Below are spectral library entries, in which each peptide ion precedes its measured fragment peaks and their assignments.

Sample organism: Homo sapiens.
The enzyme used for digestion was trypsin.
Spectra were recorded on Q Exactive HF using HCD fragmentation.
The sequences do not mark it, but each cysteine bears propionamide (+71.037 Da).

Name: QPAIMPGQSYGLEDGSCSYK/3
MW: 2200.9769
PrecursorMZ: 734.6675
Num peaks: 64
157.134 196
171.113 208 internal GL
173.128 330
175.119 370
186.124 264
201.123 167
214.118 231
215.139 198 internal LE-CO
223.107 144
226.118 125 b2
228.133 172
243.134 126 internal LE
272.170 131
283.141 312 internal PGQ
313.187 246
352.161 178
365.219 440
370.171 167 internal PGQS
392.230 126 b4-H2O
393.214 600 b4-NH3
397.208 210 y3
446.719 124
523.271 397 b5-H2O
524.258 257 b5-NH3
541.286 292 b5
571.256 242 y4
613.806 129
626.330 217
658.284 151 y5
678.334 156 b7-NH3
715.306 597 y6
716.297 274
717.331 229
725.356 152
795.406 268
805.396 162 b8-H2O
823.406 187 b8
830.333 913 y7
843.425 143
850.415 140
852.415 134
874.416 152
892.435 315 b9-H2O
898.410 123
907.925 245
910.444 226 b9
941.364 306 y8-H2O
959.379 999 y8
990.480 121
1013.486 145
1015.970 245
1042.540 381
1072.460 251 y9
1073.481 136
1077.503 121
1111.474 134 y10-H2O
1112.510 232 b11-H2O
1129.483 908 y10
1169.519 153
1225.592 118 b12-H2O
1226.615 173
1292.546 128 y11
1293.561 132
1379.580 126 y12
How sure: very high, 99%

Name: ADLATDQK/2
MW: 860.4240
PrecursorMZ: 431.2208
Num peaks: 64
70.066 582
72.081 226
74.061 237 immonium T
84.045 136 immonium Q-NH3
84.081 711 immonium K-NH3
86.097 999 immonium L/I
98.985 133
101.071 77 immonium Q
101.108 58 immonium K
102.055 94
110.072 131
115.087 58
129.102 809 y1-H2O
130.065 50
130.087 262 y1-NH3
136.076 716
141.066 159
144.077 152
147.044 61
147.113 557 y1
159.076 158 a2
159.091 119
171.113 147
175.119 136
181.097 214
185.128 115
187.072 172 b2
197.129 52
197.166 49
199.107 62
201.123 73
208.954 60
213.086 50
226.119 49
246.181 100
257.161 713 y2-H2O
258.145 135 y2-NH3
261.156 59
275.172 133 y2
285.157 226
292.128 50
293.138 51
300.155 76 b3
303.394 65
343.017 53
343.234 57
348.192 174
361.027 142
380.190 619
386.239 93
390.196 101 y3
407.710 72
422.730 51
491.245 253 y4
492.239 112
544.273 49 y5-H2O
547.290 70
556.263 91
562.283 289 y5
598.324 114
619.305 217
662.316 144
675.371 162 y6
732.388 126
How sure: very high, 99%

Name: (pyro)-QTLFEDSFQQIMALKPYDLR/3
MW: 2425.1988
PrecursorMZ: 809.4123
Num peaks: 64
175.119 119 y1
183.150 56
185.092 164 a2
186.124 70
187.108 221
195.113 54
211.145 61
215.103 139
233.164 78
249.124 71
272.175 53
277.119 90
280.167 67
282.144 65
288.203 416 y2
302.134 77
303.402 148
308.161 92 b3-H2O
326.173 87 b3
365.186 56
473.239 88 b4
561.806 110
610.333 999
658.859 973
663.347 322 y5
714.331 82
718.382 112
738.400 54 y12^2+
791.452 144 y6
792.446 65
800.887 54
811.945 53 y13^2+
812.440 64 y13^2+ 13C
813.398 144
855.459 151 y14^2+
855.950 75
859.479 55
863.428 56
904.505 104
912.464 164
913.467 298
942.500 59
945.491 52
968.489 58 y16-H2O^2+
968.983 76 y16-NH3^2+
975.558 111 y8
977.495 166 y16^2+
977.995 232 y16^2+ 13C
1003.522 52
1025.542 74
1051.527 104
1053.557 56
1106.599 310 y9
1110.581 86
1111.522 57
1119.560 93
1122.608 557
1219.663 780 y10
1221.646 92
1233.736 62
1316.718 274
1347.750 65 y11
1403.751 72
1404.746 83
How sure: very high, 99%

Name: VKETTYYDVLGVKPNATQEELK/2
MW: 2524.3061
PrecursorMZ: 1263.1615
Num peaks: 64
337.187 124
346.122 79
417.158 108
518.280 78 y4
646.340 85 y5
699.396 84
722.373 146 b6
747.386 100 y6
756.432 141
757.434 151
883.416 78
885.435 153 b7
898.405 79
986.458 79
1000.462 306 b8
1004.469 102
1011.514 132 y9-H2O
1012.485 114 y9-NH3
1029.521 999 y9
1054.503 86
1081.505 79
1085.043 101
1085.563 119
1099.528 318 b9
1133.583 156
1135.568 97
1140.564 84 y20-H2O^2+
1145.874 92
1149.577 164 y20^2+
1150.562 111
1157.615 672 y10
1167.589 109
1185.579 83
1190.107 123 b21^2+
1190.637 188
1199.630 172
1212.613 358 b10
1214.065 89
1214.548 93
1219.528 151
1228.562 110
1235.538 519
1241.607 115
1245.642 714
1247.618 125
1247.960 112
1254.156 205 prec-H2O^2+
1254.662 356 prec-NH3^2+
1255.620 92
1256.696 127 y11
1269.648 163 b11
1270.624 98
1313.708 767 y12
1368.709 397 b12
1426.796 486 y13
1496.817 195 b13
1525.856 278 y14
1640.887 287 y15
1669.746 100
1702.831 95
1703.366 79
1803.949 261 y16
1967.027 162 y17
2068.021 89
How sure: very high, 99%

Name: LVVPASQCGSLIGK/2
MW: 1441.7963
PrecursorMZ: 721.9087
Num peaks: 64
101.071 118 immonium Q
102.056 94
110.072 278
120.081 640
129.103 548 y1-H2O
130.087 193 y1-NH3
131.081 152
136.076 821
141.102 155
143.118 119
147.113 336 y1
159.077 216
169.097 159
173.129 110
175.119 310
185.165 429 a2
186.124 85 y2-H2O
198.087 109
200.139 85
201.123 165
204.135 261 y2
207.113 100
213.160 999 b2
218.149 113
260.198 76
267.115 113
288.119 84
312.228 80 b3
363.199 76
477.241 117
493.301 182
557.291 116 y11-H2O^2+
566.296 941 y11^2+
590.332 181
591.325 85
598.270 200
598.756 85
615.830 158 y12^2+
658.298 91
685.313 82
689.402 267
693.359 111
703.341 114
704.358 144
705.353 182
708.309 98
712.853 132
748.396 146 y7
754.340 107
792.384 295
806.328 79
815.375 132
828.403 87
861.432 78
891.003 81
928.458 110
939.467 139
940.449 119
963.493 229 y9
976.458 78
1026.499 165
1027.492 220
1034.525 133 y10
1131.585 812 y11
How sure: very high, 99%